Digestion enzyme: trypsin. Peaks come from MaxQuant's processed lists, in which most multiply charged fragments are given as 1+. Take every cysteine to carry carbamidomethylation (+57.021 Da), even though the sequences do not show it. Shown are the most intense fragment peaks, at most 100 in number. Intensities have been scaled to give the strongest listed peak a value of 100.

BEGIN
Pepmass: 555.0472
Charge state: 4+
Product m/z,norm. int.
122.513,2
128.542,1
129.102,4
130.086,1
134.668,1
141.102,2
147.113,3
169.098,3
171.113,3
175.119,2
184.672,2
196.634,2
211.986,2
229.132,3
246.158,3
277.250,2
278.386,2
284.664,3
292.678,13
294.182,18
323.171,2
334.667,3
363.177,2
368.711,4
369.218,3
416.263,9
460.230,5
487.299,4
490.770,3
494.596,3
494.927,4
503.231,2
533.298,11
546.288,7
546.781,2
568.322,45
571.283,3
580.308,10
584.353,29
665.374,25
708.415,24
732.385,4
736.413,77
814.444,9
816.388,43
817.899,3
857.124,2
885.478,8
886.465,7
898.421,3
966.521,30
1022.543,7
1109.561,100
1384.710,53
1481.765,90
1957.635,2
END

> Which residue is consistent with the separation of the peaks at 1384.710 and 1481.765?
Gap: 97.055 | Match: proline (P) | Residue mass: 97.053

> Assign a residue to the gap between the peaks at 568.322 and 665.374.
Subtraction gives 97.052, which matches the residue mass of proline (P) (97.053).

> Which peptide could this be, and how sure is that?
GSVRPAPAPPQHHATEPAAVAR
P(correct): 0.99

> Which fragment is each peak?
1481.77 y14 | 736.41 b8 | 1384.71 y13 | 568.32 b6 | 584.35 y6 | 665.37 b7 | 708.42 a8 | 292.68 y6^2+ | 580.31 y11^2+ | 416.26 y4 | 814.44 y8 | 885.48 y9 | 1022.54 y10 | 460.23 internal-PPQH | 494.93 y14^3+ iso1 | 487.30 y5 | 368.71 b8^2+ | 732.39 y14-H2O^2+ | 284.66 b6^2+ | 171.11 internal-AV | 246.16 y2 | 494.60 y14^3+ | 169.10 internal-PA | 229.13 y2-NH3 | 323.17 internal-PPQ | 175.12 y1 | 363.18 internal-PQH | 141.10 internal-PA-CO

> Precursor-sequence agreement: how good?
theoretical_mz=555.0463; error=+1.5 ppm.

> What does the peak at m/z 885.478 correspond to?
The peak at m/z 885.478 comes from y9, that is, the last 9 residues (ATEPAAVAR), charge 1+.